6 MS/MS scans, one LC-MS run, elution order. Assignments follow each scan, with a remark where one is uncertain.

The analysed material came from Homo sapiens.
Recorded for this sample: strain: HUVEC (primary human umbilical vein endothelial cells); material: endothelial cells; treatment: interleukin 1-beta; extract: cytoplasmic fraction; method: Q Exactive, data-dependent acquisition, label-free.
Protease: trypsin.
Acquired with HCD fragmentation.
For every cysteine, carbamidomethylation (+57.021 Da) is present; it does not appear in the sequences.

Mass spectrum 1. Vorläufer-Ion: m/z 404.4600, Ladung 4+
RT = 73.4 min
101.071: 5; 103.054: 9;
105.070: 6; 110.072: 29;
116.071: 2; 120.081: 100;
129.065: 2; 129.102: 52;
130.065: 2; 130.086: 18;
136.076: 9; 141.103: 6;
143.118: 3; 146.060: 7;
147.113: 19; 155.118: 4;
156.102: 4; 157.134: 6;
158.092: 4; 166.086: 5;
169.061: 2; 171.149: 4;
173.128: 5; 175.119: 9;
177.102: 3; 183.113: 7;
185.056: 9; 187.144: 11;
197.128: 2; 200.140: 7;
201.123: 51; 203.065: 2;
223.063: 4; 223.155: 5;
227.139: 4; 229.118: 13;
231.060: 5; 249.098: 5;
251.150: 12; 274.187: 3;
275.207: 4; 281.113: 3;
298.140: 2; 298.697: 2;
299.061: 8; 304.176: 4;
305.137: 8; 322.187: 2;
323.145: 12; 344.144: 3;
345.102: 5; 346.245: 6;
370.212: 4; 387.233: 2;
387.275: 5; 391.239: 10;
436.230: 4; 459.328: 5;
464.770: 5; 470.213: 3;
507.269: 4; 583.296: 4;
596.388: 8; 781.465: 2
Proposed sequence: DLDDN(deam)LFGQHLAKK
P(correct): 0.90
Competing matches: DLDDNLFGQHLAKK picked at isotope +1, 0.05
Cleavages seen: 9 of 13 | Source protein: Torsin-1A (TOR1A, O14656) | Residues the ladder does not order: D1-L2, D4-L6, G8-Q9
Interpreted peaks (top candidate):
y1 147.113
y2 275.207
y3 346.245
y4 459.328
y5 596.388
y5²⁺ 298.697
y7 781.465
y7²⁺ 391.239
y8²⁺ 464.770
b2 229.118
b3 344.144
y1-H2O 129.102
y1-NH3 130.086
a2 201.123
int. AK 200.140
int. DD-CO 203.065
int. HL-CO 223.155
int. DD 231.060
int. HL 251.150
int. HLA 322.187
int. GQH 323.145
int. GQHL 436.230
int. FGQH 470.213
Q immonium 101.071
H immonium 110.072
F immonium 120.081

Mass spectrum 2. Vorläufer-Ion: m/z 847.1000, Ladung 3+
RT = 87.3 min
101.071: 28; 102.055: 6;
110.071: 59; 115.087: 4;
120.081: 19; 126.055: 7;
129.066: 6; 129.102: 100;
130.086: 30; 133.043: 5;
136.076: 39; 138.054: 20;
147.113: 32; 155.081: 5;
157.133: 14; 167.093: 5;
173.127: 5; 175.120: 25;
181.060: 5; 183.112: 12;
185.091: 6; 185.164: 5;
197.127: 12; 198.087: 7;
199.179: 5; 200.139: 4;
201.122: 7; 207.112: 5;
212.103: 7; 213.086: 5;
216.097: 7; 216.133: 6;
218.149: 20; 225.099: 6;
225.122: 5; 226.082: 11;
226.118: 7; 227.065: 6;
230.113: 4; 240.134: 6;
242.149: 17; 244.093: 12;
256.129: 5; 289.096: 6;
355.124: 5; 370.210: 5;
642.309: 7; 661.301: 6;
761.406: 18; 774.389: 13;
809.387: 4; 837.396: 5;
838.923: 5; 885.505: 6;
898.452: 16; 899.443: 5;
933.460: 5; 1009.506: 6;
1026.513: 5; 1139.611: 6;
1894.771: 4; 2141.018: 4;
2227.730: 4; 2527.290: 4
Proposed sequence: QDSSKLQENLQQLQHSTNQLAK picked at isotope +1
P(correct): 0.40
Competing matches: QDSSKLQENLQ(deam)QLQHSTNQLAK, 0.15; QDSSKLQEN(deam)LQQLQHSTNQLAK, 0.15; QDSSKLQENLQQ(deam)LQHSTNQLAK, 0.10
Interpreted peaks (top candidate):
y1 147.113
y2 218.149
y7 761.406
y9 1026.513
y10 1139.611
b2 244.093
y1-H2O 129.102
y1-NH3 130.086
y2-H2O 200.139
y2-NH3 201.122
y9-NH3 1009.506
b2-H2O 226.082
b2-NH3 227.065
b6-NH3 642.309
a1 101.071
a2 216.097
E immonium 102.055
H immonium 110.071

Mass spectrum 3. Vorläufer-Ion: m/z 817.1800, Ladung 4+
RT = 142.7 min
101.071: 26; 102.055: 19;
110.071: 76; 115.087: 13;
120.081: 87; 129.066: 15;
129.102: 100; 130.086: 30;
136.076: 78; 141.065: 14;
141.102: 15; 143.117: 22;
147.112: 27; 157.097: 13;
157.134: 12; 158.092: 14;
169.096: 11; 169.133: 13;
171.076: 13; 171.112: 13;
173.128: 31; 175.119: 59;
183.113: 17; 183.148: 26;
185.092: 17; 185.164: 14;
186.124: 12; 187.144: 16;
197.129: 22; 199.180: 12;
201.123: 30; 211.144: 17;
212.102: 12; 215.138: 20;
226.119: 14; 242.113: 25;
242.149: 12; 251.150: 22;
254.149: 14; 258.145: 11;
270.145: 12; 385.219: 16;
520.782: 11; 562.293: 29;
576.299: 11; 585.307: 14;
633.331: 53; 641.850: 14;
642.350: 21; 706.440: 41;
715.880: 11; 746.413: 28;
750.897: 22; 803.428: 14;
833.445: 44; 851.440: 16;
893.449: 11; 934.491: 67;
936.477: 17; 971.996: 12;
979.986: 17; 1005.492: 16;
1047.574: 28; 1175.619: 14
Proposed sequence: RLDKFAAEHTIFASNTSSLQITSIANATTR picked at isotope +1
P(correct): 0.90
Cleavages seen: 12 of 29 | Source protein: Hydroxyacyl-coenzyme A dehydrogenase, mitochondrial (HADH, Q16836) | Residues the ladder does not order: R1-D3, K4-T10, F12-A13, S14-N15, T16-Q20, N26-T29
Interpreted peaks:
y1 175.119
y5 562.293
y6 633.331
y7 746.413
y8 833.445
y9 934.491
y10 1047.574
b3 385.219
b10²⁺ 585.307
b11²⁺ 641.850
b13²⁺ 750.897
b15²⁺ 851.440
y1-NH3 158.092
b10-H2O²⁺ 576.299
b16-NH3²⁺ 893.449
b17-H2O²⁺ 936.477
b18-H2O²⁺ 979.986
int. SL-CO 173.128
int. SL-H2O 183.113
int. TI-CO 187.144
int. TI-H2O 197.129
int. SL 201.123
int. TI 215.138
int. LQ 242.149
Q immonium 101.071
E immonium 102.055
H immonium 110.071
F immonium 120.081
b11²⁺+i 642.350

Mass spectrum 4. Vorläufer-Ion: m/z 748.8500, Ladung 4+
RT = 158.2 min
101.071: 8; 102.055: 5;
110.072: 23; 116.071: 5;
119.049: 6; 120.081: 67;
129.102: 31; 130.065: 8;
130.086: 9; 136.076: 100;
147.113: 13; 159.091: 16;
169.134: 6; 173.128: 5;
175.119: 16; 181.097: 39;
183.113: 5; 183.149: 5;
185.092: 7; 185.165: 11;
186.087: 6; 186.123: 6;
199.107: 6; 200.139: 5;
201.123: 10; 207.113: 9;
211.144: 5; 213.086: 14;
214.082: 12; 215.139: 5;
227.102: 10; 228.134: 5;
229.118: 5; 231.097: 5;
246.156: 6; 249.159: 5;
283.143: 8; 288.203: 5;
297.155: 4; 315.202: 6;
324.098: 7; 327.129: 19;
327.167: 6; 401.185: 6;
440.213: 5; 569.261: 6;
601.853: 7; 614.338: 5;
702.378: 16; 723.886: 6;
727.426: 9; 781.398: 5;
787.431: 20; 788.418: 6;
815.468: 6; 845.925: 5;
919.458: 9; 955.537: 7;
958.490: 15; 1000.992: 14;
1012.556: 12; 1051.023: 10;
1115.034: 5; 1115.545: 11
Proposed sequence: YCPDNLEVYFEDEDRAELYRVPAK picked at isotope +1
P(correct): 0.60
Competing matches: YCPDN(deam)LEVYFEDEDRAELYRVPAK, 0.30
Source protein: Tetratricopeptide repeat protein 4 (TTC4, O95801)
Interpreted peaks (top candidate):
y1 147.113
y3 315.202
y10²⁺ 601.853
y12²⁺ 723.886
y13²⁺ 781.398
y14²⁺ 845.925
y15²⁺ 919.458
y16²⁺ 1000.992
y18²⁺ 1115.034
b2 324.098
y1-H2O 129.102
y1-NH3 130.086
y2-H2O 200.139
y2-NH3 201.123
int. PDN 327.129
int. PDNL 440.213
E immonium 102.055
F immonium 120.081
Y immonium 136.076
y18²⁺+i 1115.545

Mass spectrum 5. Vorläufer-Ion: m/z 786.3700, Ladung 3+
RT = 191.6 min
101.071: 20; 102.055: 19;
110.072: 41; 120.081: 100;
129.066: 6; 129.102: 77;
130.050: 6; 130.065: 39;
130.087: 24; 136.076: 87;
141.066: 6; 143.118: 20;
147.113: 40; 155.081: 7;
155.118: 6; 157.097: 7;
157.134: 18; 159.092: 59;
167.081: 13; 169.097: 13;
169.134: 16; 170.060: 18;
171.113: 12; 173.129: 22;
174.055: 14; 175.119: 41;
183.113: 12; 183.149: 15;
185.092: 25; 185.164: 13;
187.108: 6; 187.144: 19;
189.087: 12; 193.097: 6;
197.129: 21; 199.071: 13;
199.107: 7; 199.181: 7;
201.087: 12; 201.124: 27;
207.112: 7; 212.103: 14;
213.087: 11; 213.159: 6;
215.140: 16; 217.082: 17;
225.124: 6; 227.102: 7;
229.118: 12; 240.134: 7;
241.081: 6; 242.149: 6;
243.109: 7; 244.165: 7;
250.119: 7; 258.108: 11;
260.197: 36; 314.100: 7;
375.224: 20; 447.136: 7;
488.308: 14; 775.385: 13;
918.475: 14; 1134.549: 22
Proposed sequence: WGGQ(deam)EYSVTTLSEDDTVLDLK
P(correct): 0.75
Competing matches: WGGQEYSVTTLSEDDTVLDLK picked at isotope +1, 0.10
Source protein: Ubiquitin-like domain-containing CTD phosphatase 1 (UBLCP1, Q8WVY7)
Interpreted peaks (top candidate):
y1 147.113
y2 260.197
y3 375.224
y4 488.308
y8 918.475
y10 1134.549
y1-H2O 129.102
y1-NH3 130.087
int. SEDD 447.136
E immonium 102.055
Y immonium 136.076
W immonium 159.092

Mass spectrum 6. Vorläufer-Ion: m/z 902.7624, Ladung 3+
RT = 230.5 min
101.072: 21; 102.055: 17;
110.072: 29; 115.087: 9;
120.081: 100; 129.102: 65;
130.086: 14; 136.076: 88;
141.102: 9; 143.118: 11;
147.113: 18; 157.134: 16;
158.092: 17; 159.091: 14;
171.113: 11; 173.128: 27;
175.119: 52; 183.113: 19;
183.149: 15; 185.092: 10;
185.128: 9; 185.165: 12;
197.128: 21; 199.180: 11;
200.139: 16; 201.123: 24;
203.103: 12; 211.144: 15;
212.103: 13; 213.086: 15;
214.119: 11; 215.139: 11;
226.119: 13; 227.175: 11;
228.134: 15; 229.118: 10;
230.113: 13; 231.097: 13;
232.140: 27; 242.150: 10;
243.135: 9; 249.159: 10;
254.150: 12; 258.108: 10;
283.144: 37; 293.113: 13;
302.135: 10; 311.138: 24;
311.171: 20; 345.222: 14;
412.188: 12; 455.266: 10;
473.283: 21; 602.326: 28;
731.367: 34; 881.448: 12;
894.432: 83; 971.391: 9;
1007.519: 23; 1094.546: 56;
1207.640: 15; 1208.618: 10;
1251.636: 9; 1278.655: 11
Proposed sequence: YFTQGN(deam)CVNLTEALSLYEEQLGR
P(correct): 0.65
Competing matches: YFTQ(deam)GNCVNLTEALSLYEEQLGR, 0.25
Source protein: Spermine synthase (SMS, P52788)
Interpreted peaks (top candidate):
y1 175.119
y2 232.140
y3 345.222
y4 473.283
y5 602.326
y6 731.367
y7 894.432
y8 1007.519
y9 1094.546
y10 1207.640
b2 311.138
b3 412.188
b8 971.391
y1-NH3 158.092
a2 283.144
int. LG-CO 143.118
int. AL-CO 157.134
int. LG 171.113
int. LS-CO 173.128
int. LS-H2O 183.113
int. AL 185.128
int. LT-H2O 197.128
int. NL-CO 200.139
int. LS 201.123
int. TE-CO 203.103
int. TQ-H2O 212.103
int. TE-H2O 213.086
int. VN 214.119
int. LT 215.139
int. NL 228.134
int. TQ 230.113
int. TE 231.097
int. QL 242.150
int. EQ 258.108
int. YE 293.113
int. TEA 302.135
Q immonium 101.072
E immonium 102.055
F immonium 120.081
Y immonium 136.076